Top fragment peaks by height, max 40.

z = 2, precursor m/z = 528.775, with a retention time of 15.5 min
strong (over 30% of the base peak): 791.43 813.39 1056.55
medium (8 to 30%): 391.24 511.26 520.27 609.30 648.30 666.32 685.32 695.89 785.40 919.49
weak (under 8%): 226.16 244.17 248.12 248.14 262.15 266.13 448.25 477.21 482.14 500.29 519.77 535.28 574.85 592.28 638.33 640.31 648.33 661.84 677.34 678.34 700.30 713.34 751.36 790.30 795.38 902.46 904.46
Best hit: HQLETGFPK (prob. 99%)
Theoretical neutral mass: 1055.5400 Da | Order taken from the database: E4-T5, P8-K9
Assignments: [(244.17, "y2"), (266.13, "b2"), (391.24, "y3"), (519.77, "p-18^2"), (520.27, "p-17^2"), (609.30, "b5"), (638.33, "a6"), (666.32, "b6"), (678.34, "y6"), (785.40, "a7"), (791.43, "y7"), (795.38, "b7-18"), (813.39, "b7"), (902.46, "y8-17"), (919.49, "y8"), (1056.55, "p")]

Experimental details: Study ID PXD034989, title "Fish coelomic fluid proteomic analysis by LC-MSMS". The sample: organism: Oncorhynchus mykiss. Digestion enzyme: trypsin. Data were collected on timsTOF Pro.